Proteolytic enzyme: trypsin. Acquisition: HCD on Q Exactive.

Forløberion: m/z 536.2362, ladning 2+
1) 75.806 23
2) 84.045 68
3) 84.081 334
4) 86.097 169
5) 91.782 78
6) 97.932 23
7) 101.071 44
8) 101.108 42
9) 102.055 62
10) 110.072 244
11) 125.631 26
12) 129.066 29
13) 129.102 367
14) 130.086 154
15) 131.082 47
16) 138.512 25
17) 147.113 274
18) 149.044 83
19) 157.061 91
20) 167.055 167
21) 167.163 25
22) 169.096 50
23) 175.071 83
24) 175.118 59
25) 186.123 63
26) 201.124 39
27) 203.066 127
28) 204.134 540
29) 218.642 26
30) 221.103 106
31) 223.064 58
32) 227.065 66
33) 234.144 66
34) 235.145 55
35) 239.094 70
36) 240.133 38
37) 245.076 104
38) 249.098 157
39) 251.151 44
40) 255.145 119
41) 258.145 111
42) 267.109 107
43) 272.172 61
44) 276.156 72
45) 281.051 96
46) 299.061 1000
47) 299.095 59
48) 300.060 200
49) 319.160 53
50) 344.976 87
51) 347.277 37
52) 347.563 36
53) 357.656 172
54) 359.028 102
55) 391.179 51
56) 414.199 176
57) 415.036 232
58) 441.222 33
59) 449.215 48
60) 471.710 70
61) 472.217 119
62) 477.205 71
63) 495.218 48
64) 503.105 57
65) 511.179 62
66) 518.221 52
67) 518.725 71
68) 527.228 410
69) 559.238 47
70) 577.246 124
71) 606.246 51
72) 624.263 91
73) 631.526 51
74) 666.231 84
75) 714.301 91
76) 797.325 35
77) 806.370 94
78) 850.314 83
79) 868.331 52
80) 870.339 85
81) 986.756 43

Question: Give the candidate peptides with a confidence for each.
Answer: EDLHEEDGK - 90%

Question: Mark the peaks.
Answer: immonium E-18 84.05 | immonium K-17 84.08 | immonium L/I 86.10 | immonium K 101.11 | a1 102.06 | immonium H 110.07 | y1-18 129.10 | y1-17 130.09 | y1 147.11 | y2-18 186.12 | y2 204.13 | b2-18 227.07 | b2 245.08 | y3 319.16 | y6^2+ 357.66 | y7^2+ 414.20 | y8^2+ 471.71 | b4-18 477.21 | b4 495.22 | internal HEED 511.18 | precursor-18^2+ 527.23 | y5-18 559.24 | y5 577.25 | b5-18 606.25 | b5 624.26 | y6 714.30 | b7-18 850.31 | b7 868.33